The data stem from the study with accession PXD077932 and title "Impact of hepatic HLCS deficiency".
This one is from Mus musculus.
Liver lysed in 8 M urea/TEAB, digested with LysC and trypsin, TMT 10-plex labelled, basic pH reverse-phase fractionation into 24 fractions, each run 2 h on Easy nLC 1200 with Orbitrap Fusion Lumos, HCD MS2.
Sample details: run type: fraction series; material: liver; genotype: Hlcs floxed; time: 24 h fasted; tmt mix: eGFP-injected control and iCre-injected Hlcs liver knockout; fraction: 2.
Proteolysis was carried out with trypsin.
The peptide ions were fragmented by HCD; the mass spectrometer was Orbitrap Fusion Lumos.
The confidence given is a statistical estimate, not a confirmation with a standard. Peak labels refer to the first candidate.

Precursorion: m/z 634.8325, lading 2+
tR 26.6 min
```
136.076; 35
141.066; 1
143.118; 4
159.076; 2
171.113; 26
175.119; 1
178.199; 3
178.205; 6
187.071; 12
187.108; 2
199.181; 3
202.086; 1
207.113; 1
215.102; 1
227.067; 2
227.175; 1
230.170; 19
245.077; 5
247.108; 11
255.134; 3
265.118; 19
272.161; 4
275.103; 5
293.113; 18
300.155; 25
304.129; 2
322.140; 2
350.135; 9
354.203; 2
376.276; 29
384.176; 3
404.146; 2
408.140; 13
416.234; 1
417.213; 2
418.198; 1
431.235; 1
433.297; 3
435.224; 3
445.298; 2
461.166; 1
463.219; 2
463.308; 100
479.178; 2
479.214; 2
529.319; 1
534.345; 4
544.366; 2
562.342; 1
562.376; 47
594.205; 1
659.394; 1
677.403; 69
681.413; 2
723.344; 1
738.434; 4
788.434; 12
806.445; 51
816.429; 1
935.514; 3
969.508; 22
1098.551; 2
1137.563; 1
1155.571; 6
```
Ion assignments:
* 376.276 = y1
* 463.308 = y2
* 562.376 = y3
* 677.403 = y4
* 806.445 = y5
* 969.508 = y6
* 1098.551 = y7
* 1155.571 = y8
* 171.113 = b2
* 300.155 = b3
* 463.219 = b4
* 445.298 = y2-H2O
* 544.366 = y3-H2O
* 659.394 = y4-H2O
* 788.434 = y5-H2O
* 1137.563 = y8-H2O
* 143.118 = a2
* 272.161 = a3
* 435.224 = a4
* 159.076 = internal-GE-CO
* 187.071 = internal-GE
* 187.108 = internal-VS
* 215.102 = internal-DV
* 227.067 = internal-ED-H2O
* 245.077 = internal-ED
* 265.118 = internal-EY-CO
* 275.103 = internal-EY-H2O
* 293.113 = internal-EY
* 350.135 = internal-GEY
* 408.140 = internal-YED
* 479.178 = internal-GEYE
* 136.076 = imm Y
* 230.170 = tag ion
Best hit: LGEYEDVSK[TMT6plex], 0.99
Error: +0.4 ppm | Explained intensity: 88% | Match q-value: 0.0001 | Protein: Tubulin-folding cofactor B (Tbcb, Q9D1E6) | Location: 95-103 | Measured neutral mass: 1267.650 Da | Order not fixed by the main ion series: none